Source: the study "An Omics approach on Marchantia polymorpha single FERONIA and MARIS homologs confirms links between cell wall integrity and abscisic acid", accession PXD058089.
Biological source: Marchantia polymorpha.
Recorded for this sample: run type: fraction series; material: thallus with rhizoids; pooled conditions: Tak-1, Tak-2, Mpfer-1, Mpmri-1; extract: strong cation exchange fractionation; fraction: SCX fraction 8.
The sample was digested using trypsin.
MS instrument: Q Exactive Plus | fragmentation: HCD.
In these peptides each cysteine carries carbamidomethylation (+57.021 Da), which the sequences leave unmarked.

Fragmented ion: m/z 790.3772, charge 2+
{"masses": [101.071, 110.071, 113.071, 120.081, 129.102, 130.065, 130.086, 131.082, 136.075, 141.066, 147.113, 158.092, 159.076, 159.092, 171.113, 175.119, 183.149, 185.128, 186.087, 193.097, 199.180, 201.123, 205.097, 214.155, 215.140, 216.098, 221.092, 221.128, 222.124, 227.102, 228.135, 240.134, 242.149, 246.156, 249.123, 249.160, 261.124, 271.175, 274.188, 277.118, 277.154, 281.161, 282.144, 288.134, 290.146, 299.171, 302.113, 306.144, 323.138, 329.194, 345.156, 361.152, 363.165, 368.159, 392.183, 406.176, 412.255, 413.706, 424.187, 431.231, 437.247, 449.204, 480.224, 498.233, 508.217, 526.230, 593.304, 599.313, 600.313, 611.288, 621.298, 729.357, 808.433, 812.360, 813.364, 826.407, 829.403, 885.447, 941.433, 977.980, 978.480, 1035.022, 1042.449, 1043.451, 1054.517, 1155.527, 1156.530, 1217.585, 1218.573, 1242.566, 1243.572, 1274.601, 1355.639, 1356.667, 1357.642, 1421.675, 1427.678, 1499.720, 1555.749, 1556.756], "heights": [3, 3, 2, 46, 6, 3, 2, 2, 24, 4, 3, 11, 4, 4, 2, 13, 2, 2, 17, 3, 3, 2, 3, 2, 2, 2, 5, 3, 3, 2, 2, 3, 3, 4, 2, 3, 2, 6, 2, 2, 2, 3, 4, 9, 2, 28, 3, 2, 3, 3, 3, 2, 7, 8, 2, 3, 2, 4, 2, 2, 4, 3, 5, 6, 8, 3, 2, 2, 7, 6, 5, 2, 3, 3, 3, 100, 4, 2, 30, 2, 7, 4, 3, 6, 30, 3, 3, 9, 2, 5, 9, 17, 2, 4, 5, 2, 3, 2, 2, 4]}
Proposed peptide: GTFGYLDPEYYVR
ID confidence: 99%
Calculated mass: 1578.7355 Da
Error: +2.8 ppm
Precursor neutral mass: 1578.740 Da
Order not shown by the fragments: G1-T2
What each peak is: 175.119 y1+ +R | 274.188 y2+ +V | 437.247 y3+ +Y | 600.313 y4+ +Y | 729.357 y5+ +E | 826.407 y6+ +P | 413.706 y6++ | 941.433 y7+ +D | 1054.517 y8+ +L | 1217.585 y9+ +Y | 1274.601 y10+ +G | 1421.675 y11+ +F | 159.076 b2+ +GT | 306.144 b3+ +F | 363.165 b4+ +G | 526.230 b5+ +Y | 158.092 y1-NH3+ | 141.066 b2-H2O+ | 288.134 b3-H2O+ | 345.156 b4-H2O+ | 508.217 b5-H2O+ | 621.298 b6-H2O+ | 131.082 a2+ | 498.233 a5+ | 193.097 internal GY-CO | 205.097 internal FG | 221.092 internal GY | 221.128 internal TF-CO | 227.102 internal PE | 249.123 internal TF | 249.160 internal YL-CO | 277.154 internal YL | 368.159 internal FGY | 392.183 internal YLD | 449.204 internal GYLD | 120.081 imm F | 136.075 imm Y